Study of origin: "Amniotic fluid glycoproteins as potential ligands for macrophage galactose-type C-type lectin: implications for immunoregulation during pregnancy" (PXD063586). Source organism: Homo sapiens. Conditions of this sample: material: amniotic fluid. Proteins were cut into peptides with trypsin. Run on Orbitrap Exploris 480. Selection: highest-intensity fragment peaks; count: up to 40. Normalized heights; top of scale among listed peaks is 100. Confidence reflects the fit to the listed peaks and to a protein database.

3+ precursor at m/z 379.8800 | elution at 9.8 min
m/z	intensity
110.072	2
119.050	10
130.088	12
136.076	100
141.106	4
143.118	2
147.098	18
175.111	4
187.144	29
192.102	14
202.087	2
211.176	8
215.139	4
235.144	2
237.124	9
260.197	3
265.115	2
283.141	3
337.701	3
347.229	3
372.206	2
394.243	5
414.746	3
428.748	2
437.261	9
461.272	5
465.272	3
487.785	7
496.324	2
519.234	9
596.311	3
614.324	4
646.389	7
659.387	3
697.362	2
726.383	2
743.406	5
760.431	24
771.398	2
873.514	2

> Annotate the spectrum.
y2 260.197, y3 347.229, y4 461.272, y5 646.389, y6 760.431, y7 873.514, y7 2+ 437.261, y8 2+ 487.785, b2 265.115, y1-NH3 130.088, y6-NH3 743.406, y6-NH3 2+ 372.206, y7-NH3 2+ 428.748, a2 237.124, internal-TL-CO 187.144, internal-TL 215.139, immonium Y 136.076

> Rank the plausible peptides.
YTLNK[Carbamidomethyl]NSLK
Estimated confidence: good